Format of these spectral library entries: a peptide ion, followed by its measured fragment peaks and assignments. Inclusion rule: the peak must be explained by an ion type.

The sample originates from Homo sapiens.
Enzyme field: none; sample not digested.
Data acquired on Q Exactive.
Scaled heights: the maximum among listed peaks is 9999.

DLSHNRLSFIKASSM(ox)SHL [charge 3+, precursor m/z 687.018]
(2059.042 9999) = precursor
(1927.956 602) = b17
(1899.936 1848) = a17
(1863.939 600) = b17-CH4SO
(1830.930 756) = y16
(1311.711 629) = b11
(1183.620 1711) = b10
(1070.539 1804) = b9
(1052.531 634) = b9-H2O
(923.475 623) = b8
(915.966 360) = y16++
(905.455 172) = b8-H2O
(876.425 565) = y8
(852.427 194) = b15++
(812.425 314) = y8-CH4SO
(748.325 641) = y7
(691.878 300) = b12++
(684.329 430) = y7-CH4SO
(682.875 207) = b12-H2O++
(677.289 276) = y6
(613.289 239) = y6-CH4SO
(590.258 202) = y5
(269.160 244) = y2
(201.123 505) = a2
(120.080 275) = immonium F
Probability correct: 0.99